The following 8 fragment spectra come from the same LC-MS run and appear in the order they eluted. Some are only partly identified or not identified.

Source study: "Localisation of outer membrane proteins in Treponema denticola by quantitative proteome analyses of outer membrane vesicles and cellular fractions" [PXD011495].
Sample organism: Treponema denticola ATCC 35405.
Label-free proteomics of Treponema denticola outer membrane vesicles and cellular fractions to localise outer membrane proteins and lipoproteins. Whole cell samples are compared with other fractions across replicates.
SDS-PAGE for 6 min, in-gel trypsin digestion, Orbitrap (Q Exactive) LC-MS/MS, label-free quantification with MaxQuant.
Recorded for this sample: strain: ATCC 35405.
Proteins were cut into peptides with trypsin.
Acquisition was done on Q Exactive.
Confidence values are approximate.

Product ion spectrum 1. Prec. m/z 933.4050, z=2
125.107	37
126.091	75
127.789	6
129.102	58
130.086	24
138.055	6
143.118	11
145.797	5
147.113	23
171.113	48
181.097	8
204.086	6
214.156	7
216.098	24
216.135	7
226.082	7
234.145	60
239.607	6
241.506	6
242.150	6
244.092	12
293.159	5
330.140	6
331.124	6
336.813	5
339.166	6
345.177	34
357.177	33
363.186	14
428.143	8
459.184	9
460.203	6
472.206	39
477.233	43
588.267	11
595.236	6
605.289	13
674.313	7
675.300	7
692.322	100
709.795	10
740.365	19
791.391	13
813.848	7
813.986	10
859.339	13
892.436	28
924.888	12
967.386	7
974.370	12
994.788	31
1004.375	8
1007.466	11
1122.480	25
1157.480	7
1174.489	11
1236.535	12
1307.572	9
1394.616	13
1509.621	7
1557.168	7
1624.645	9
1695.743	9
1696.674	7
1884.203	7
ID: (ac)-KADDSANDDTVSQNESK (confidence 90%)
PTMs: acetylation on the N-terminus
Calculated monoisotopic mass: 1864.7923 Da
Mass error: +1.7 ppm
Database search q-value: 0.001
Stretches of unproven order: N7-D8
Identified fragments: 692.322 y6 | 234.145 y2 | 129.102 y1-H2O | 171.113 b1 | 477.233 y4 | 472.206 b4 | 345.177 y3-H2O | 357.177 b3 | 892.436 y8 | 130.086 y1-NH3 | 216.098 SQ internal | 147.113 y1 | 363.186 y3 | 1394.616 y13 | 791.391 y7 | 859.339 b8 | 605.289 y5 | 244.092 NE internal | 924.888 prec-NH3^2 | 974.370 b9 | 1236.535 y11 | 143.118 a1 | 1174.489 b11 | 588.267 y5-NH3 | 1007.466 y9 | 459.184 SQNE internal | 1624.645 y15 | 1307.572 y12 | 226.082 NE-H2O internal | 675.300 y6-NH3 | 1509.621 y14 | 214.156 a2 | 216.135 y2-H2O | 674.313 y6-H2O | 331.124 NES internal | 330.140 SQN internal | 242.150 b2 | 460.203 y4-NH3 | 339.166 b3-H2O

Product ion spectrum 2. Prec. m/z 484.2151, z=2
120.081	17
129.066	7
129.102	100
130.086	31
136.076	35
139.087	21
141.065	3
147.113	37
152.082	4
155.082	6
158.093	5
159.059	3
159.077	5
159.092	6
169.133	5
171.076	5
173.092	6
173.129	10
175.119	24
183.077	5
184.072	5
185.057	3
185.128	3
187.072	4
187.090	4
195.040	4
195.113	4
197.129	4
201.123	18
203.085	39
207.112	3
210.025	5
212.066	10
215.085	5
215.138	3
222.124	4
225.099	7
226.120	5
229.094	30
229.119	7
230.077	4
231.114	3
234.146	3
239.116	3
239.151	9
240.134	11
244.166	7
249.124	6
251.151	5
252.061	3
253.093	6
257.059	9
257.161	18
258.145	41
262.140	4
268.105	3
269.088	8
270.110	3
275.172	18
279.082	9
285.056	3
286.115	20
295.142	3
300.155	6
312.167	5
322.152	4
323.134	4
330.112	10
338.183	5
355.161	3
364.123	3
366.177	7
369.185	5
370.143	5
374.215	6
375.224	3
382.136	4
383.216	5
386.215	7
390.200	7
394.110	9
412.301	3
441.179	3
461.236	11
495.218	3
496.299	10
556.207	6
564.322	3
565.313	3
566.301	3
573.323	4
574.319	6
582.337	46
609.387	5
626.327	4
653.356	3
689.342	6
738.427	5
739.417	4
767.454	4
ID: M(ox)MDIADQK (confidence 75%) / MM(ox)DIADQK (confidence 25%)
Identified fragments, assuming the first: 129.102 y1-H2O | 258.145 y2-NH3 | 147.113 y1 | 130.086 y1-NH3 | 275.172 y2 | 257.161 y2-H2O | 461.236 y4 | 330.112 b3-CH4SO | 394.110 b3 | 279.082 b2 | 390.200 y3 | 574.319 y5 | 689.342 y6 | 215.085 b2-CH4SO

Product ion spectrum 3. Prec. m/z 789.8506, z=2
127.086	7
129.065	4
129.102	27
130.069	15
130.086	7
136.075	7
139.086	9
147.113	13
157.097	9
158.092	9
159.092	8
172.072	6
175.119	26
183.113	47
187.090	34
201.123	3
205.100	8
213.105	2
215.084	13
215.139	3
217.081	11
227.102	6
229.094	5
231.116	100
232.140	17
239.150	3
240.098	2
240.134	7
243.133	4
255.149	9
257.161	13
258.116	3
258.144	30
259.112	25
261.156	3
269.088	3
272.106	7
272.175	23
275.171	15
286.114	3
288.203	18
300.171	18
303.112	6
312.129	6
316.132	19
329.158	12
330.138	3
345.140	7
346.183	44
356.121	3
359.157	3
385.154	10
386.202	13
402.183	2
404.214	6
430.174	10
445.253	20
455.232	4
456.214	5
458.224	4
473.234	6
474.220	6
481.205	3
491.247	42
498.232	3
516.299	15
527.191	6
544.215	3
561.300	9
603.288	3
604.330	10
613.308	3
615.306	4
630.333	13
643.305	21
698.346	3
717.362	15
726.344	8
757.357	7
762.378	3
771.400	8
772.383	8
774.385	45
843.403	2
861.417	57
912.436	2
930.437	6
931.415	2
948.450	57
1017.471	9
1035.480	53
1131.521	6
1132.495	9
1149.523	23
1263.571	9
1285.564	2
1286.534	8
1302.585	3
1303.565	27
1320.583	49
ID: (+26)-TMGNNSSSGSNAVNGR (confidence 60%) / another sequence or form (confidence 40%)
Identified fragments: 231.116 a2 | 861.417 y9 | 948.450 y10 | 1035.480 y11 | 1320.583 y14 | 774.385 y8 | 346.183 y3 | 1303.565 y14-NH3 | 175.119 y1 | 259.112 b2 | 1149.523 y12 | 445.253 y4 | 316.132 b3 | 232.140 y2 | 717.362 y7 | 630.333 y6 | 329.158 y3-NH3 | 430.174 b4 | 1132.495 y12-NH3 | 1017.471 y11-H2O | 1263.571 y13 | 158.092 y1-NH3 | 757.357 y8-NH3 | 172.072 GN internal | 1131.521 y12-H2O | 303.112 MGN internal | 527.191 b5-NH3 | 930.437 y10-H2O | 229.094 NN internal | 613.308 y6-NH3 | 286.114 GNN internal | 544.215 b5 | 330.138 GSNA internal | 1302.585 y14-H2O | 402.183 a4 | 931.415 y10-NH3 | 843.403 y9-H2O

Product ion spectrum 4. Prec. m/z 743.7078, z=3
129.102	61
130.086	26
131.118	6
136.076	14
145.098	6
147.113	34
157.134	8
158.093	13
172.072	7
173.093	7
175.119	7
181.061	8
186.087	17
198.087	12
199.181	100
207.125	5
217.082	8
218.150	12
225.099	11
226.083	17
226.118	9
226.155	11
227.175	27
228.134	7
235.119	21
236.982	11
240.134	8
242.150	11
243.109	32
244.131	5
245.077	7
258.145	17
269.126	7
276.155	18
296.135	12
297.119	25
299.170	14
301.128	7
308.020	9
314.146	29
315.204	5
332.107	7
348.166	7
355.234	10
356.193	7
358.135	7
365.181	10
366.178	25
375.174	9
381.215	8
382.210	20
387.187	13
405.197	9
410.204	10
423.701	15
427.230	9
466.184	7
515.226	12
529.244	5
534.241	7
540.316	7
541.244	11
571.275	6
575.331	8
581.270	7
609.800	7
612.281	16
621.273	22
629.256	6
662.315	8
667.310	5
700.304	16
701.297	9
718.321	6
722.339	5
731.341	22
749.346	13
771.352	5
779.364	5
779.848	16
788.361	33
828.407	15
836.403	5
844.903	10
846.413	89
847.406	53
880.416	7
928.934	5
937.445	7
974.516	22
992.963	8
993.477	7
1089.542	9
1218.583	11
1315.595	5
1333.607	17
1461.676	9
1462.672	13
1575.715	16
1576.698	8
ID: LIQNAINGADEDKPKSEEEK isolated at M+1 (confidence 99%)
PTMs: none
Calculated monoisotopic mass: 2227.0968 Da
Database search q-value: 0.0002
Stretches of unproven order: G8-A9, P14-K15
Identified fragments: 199.181 a2 | 846.413 y7 | 129.102 y1-H2O | 147.113 y1 | 788.361 y14^2 | 243.109 QN internal | 314.146 QNA internal | 227.175 b2 | 130.086 y1-NH3 | 621.273 y5 | 731.341 y13^2 | 974.516 y8 | 276.155 y2 | 186.087 NA internal | 258.145 y2-H2O | 1333.607 y11 | 779.848 y14-NH3^2 | 1575.715 y14 | 828.407 y7-H2O | 299.170 NAI internal | 1462.672 y13 13C | 158.093 NA-CO internal | 387.187 y3-H2O | 226.155 KP internal | 242.150 IQ internal | 1218.583 y10 | 844.903 y15^2 | 355.234 b3 | 427.230 IQNA internal | 1089.542 y9 | 1461.676 y13 | 405.197 y3 | 992.963 y18-NH3^2 | 217.082 SE internal | 880.416 y16^2 | 172.072 NG internal | 228.134 IN internal | 937.445 y17^2 | 540.316 b5 | 534.241 y4 | 609.800 y10^2 | 245.077 DE internal | 356.193 IQN internal | 358.135 NGAD internal | 571.275 PKSEE internal | 244.131 DK internal | 667.310 y11^2 | 1315.595 y11-H2O | 928.934 y17-NH3^2 | 722.339 y13-H2O^2

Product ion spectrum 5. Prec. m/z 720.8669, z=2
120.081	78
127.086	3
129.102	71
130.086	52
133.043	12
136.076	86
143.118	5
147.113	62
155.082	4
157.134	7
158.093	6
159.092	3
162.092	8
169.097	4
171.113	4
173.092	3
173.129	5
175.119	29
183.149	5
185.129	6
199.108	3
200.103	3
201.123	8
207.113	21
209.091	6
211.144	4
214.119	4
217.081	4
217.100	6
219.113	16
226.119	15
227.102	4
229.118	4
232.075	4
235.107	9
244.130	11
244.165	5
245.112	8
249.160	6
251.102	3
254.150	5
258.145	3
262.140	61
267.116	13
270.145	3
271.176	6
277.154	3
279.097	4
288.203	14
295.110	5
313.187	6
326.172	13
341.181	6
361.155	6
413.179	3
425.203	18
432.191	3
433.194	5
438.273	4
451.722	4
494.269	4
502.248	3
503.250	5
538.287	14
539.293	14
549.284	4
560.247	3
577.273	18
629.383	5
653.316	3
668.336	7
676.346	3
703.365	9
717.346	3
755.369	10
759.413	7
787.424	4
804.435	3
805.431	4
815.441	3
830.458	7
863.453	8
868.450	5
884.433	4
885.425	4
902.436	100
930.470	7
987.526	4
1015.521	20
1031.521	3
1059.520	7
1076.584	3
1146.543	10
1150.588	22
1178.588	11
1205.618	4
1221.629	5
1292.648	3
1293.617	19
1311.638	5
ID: FSEGRPLDLYDK isolated at M+1 (confidence 99%)
PTMs: none
Calculated monoisotopic mass: 1438.7092 Da
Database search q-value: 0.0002
Stretches of unproven order: G4-R5, P6-L7
Identified fragments: 902.436 b8 | 136.076 immonium Y | 120.081 immonium F | 129.102 y1-H2O | 147.113 y1 | 262.140 y2 | 130.086 y1-NH3 | 1150.588 a10 | 207.113 a2 | 1015.521 b9 | 1293.617 b11 | 425.203 y3 | 577.273 b5 | 539.293 y4 13C | 538.287 y4 | 326.172 PLD internal | 1178.588 b10 | 244.130 y2-H2O | 235.107 b2 | 245.112 y2-NH3 | 863.453 y7 | 201.123 LD-CO internal | 249.160 LY-CO internal | 217.100 b2-H2O | 183.149 PL-CO internal | 987.526 a9 | 1205.618 y10 | 884.433 b8-H2O | 217.081 SE internal | 211.144 PL internal | 279.097 YD internal | 451.722 b8^2 | 229.118 LD internal | 1292.648 y11 | 560.247 b5-NH3 | 277.154 LY internal | 251.102 YD-CO internal | 653.316 y5 | 717.346 PLDLYD internal | 1076.584 y9

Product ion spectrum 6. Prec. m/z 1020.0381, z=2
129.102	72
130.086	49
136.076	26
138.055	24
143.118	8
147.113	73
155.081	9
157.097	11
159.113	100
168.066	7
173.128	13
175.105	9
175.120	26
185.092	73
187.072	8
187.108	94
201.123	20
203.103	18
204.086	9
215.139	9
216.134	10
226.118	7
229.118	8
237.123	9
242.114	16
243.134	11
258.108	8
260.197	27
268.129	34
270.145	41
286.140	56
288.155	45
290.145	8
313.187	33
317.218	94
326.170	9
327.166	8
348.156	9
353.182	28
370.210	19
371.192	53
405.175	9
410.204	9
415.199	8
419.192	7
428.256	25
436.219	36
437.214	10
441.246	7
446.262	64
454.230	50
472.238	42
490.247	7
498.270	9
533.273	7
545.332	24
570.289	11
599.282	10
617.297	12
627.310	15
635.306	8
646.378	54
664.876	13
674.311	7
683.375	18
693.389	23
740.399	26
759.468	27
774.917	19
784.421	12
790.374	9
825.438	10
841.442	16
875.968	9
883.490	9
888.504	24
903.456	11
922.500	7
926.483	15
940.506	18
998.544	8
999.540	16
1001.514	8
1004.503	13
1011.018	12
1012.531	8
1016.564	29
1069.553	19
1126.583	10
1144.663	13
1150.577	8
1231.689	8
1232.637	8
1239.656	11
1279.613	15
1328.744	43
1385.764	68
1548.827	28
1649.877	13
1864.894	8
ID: SVTTTYGPSKQEITVEGLK isolated at M+1 (confidence 99%)
PTMs: none
Calculated monoisotopic mass: 2037.0630 Da
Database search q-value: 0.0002
Stretches of unproven order: S1-V2
Identified fragments: 159.113 a2 | 187.108 b2 | 317.218 y3 | 147.113 y1 | 185.092 PS internal | 129.102 y1-H2O | 1385.764 y13 | 446.262 y4 | 286.140 VEG internal | 646.378 y6 | 371.192 b4-H2O | 130.086 y1-NH3 | 288.155 b3 | 1328.744 y12 | 472.238 b5-H2O | 270.145 b3-H2O | 268.129 VEG-H2O internal | 313.187 PSK internal | 1016.564 y9 | 1548.827 y14 | 759.468 y7 | 260.197 y2 | 136.076 immonium Y | 545.332 y5 | 888.504 y8 | 693.389 y13^2 | 201.123 VT internal | 370.210 GPSK internal | 774.917 y14^2 | 203.103 TT internal | 683.375 PSKQEI internal | 242.114 GPS internal | 999.540 y9-NH3 | 1279.613 b12 | 926.483 y17^2 | 1004.503 b10-H2O | 1144.663 y10 | 664.876 y12^2 | 173.128 VT-CO internal | 1649.877 y15 | 1011.018 prec-NH3^2 | 570.289 PSKQE internal | 243.134 EI internal | 157.097 PS-CO internal | 825.438 y15^2 | 216.134 SK internal | 405.175 YGPS internal | 875.968 y16^2 | 155.081 GP internal | 215.139 IT internal | 229.118 VE internal | 998.544 y9-H2O | 258.108 QE internal | 635.306 b6-H2O | 1150.577 b11 | 187.072 EG internal | 1231.689 y11 | 490.247 b5 | 419.192 TYGP internal | 441.246 PSKQ internal

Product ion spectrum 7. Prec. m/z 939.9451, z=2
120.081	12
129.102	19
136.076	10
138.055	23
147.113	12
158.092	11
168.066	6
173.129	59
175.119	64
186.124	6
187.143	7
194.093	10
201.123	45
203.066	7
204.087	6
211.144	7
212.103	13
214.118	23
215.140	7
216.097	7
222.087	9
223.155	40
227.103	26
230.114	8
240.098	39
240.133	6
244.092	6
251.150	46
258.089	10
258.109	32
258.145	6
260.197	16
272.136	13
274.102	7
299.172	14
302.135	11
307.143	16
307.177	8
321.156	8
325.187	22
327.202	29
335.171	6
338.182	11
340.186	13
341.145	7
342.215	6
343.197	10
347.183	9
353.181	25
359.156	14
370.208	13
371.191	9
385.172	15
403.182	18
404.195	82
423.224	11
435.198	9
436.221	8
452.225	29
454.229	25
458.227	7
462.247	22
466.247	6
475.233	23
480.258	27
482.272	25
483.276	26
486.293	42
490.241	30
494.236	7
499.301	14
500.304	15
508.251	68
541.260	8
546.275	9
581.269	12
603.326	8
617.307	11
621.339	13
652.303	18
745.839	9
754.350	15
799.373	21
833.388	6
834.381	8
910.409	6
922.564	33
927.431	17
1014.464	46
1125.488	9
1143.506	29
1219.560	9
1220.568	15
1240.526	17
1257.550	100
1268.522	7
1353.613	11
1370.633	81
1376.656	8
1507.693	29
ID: TVSDVGVGDTITDAAAPC(cam)K isolated at M+2 (confidence 90%)
PTMs: carbamidomethylation on C18
Calculated monoisotopic mass: 1875.8884 Da
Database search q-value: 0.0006
Stretches of unproven order: T1-V2, S3-D4, V5-V7, G8-I11, T12-D13
Identified fragments: 404.195 y3 | 173.129 a2 | 201.123 b2 | 475.233 y4 | 129.102 y1-H2O | 403.182 b4 | 307.143 y2 | 385.172 b4-H2O | 1220.568 y12 13C | 147.113 y1 | 617.307 y6 | 1219.560 y12 | 546.275 y5 | 541.260 b6-H2O | 833.388 y8

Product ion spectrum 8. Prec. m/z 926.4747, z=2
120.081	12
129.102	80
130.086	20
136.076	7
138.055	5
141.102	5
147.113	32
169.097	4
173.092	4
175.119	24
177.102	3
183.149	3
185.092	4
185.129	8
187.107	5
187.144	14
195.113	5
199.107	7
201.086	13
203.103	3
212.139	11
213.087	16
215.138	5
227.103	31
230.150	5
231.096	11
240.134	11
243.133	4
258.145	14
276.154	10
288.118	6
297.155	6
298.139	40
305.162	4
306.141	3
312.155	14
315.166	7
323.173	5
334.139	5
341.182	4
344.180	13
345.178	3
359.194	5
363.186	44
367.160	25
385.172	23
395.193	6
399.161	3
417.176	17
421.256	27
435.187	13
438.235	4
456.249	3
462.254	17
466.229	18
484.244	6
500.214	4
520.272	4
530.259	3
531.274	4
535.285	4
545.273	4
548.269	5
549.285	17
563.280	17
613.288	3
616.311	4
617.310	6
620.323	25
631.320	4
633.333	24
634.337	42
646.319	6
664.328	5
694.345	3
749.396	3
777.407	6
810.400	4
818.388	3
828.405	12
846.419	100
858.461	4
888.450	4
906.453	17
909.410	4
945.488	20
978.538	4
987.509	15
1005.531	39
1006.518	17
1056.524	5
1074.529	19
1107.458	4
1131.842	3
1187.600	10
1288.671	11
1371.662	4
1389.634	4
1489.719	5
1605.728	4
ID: KTEGFTIEVPEASVSEK isolated at M+1 (confidence 99%)
PTMs: none
Calculated monoisotopic mass: 1849.9309 Da
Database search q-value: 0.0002
Stretches of unproven order: K1-T2, G4-F5, P10-E11
Identified fragments: 846.419 y8 | 129.102 y1-H2O | 363.186 y3 | 298.139 PEA internal | 1005.531 b9 | 147.113 y1 | 227.103 PE internal | 620.323 y6 | 385.172 PEAS internal | 945.488 y9 | 130.086 y1-NH3 | 1074.529 y10 | 462.254 y4 | 906.453 b8 | 563.280 b5 | 549.285 y5 | 213.087 TE-H2O internal | 987.509 b9-H2O | 187.144 TI-CO internal | 258.145 y2-H2O | 435.187 TEGF internal | 344.180 TIE internal | 201.086 EA internal | 120.081 immonium F | 828.405 y8-H2O | 1288.671 y12 | 212.139 b2-H2O | 231.096 TE internal | 276.154 y2 | 1187.600 y11 | 199.107 PE-CO internal | 288.118 TEG internal | 646.319 b6-H2O | 777.407 b7 | 359.194 b3 | 230.150 b2 | 664.328 b6 | 215.138 TI internal | 187.107 SV internal | 334.139 EGF internal | 1056.524 y10-H2O | 341.182 b3-H2O | 531.274 y5-H2O | 243.133 IE internal | 169.097 SV-H2O internal | 535.285 a5 | 1371.662 b13-H2O | 616.311 b11^2 | 173.092 EA-CO internal | 545.273 b5-H2O | 888.450 b8-H2O | 203.103 TE-CO internal | 345.178 y3-H2O